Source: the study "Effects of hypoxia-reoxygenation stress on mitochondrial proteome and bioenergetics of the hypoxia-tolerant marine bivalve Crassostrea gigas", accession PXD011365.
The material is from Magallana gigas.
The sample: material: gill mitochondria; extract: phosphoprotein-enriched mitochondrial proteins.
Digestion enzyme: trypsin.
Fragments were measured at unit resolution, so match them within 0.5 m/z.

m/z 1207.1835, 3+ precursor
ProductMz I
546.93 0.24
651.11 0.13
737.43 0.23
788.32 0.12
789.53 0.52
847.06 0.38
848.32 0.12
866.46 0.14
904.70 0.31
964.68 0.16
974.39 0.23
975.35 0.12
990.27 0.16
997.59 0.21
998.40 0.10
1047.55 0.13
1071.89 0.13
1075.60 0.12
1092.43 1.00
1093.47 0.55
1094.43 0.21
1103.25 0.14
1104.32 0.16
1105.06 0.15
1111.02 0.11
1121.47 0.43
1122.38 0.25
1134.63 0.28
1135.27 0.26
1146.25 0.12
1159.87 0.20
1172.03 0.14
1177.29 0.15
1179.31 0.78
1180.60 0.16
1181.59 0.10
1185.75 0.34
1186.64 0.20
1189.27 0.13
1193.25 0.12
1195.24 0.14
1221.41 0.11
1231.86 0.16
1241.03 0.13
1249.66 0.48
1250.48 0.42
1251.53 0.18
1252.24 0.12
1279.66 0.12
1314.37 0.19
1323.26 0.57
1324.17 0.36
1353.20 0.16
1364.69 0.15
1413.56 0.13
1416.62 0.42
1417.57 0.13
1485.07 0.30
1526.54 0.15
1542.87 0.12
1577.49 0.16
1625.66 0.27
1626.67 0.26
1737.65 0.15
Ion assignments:
- 737.43: y6+
- 866.46: y7+ +E
- 1092.43: y9+ +PE
- 546.93: y9++
- 1179.31: y10+ +S
- 1364.69: y12+ +NA
- 789.53: y14++ +VN
- 847.06: y15++ +D
- 904.70: y16++ +D
- 997.59: y18++ +GE
- 1104.32: y20++ +NV
- 1185.75: y21++ +Y
- 1323.26: y24++ +FGA
- 1416.62: y25++ +W
- 1485.07: y26++ +H
- 990.27: y26+++
- 651.11: b6+
- 788.32: b7+ +H
- 974.39: b8+ +W
- 1121.47: b9+ +F
- 1526.54: b13+
- 1625.66: b14+ +V
- 1075.60: y9-NH3+
- 1221.41: y22++ or a11+
- 1249.66: y23++ or b11+
- 1577.49: b29++ or y14+
- 975.35: b8+ iso1
- 1093.47: y9+ iso1
- 1122.38: b9+ iso1
- 1626.67: b14+ iso1
Putative peptide: SEGDFDHWFGAYNVGEDDVNNASPEEAEAYRK picked at isotope +1 0.30 / SEGDFDHWFGAYNVGEDDVN(+0.98)NASPEEAEAYRK 0.25 / SEGDFDHWFGAYN(+0.98)VGEDDVNNASPEEAEAYRK 0.10 / SEGDFDHWFGAYNVGEDDVNN(+0.98)ASPEEAEAYRK 0.10 / another sequence or form 0.25
Precursor neutral mass: 3618.529 Da (M+1 peak)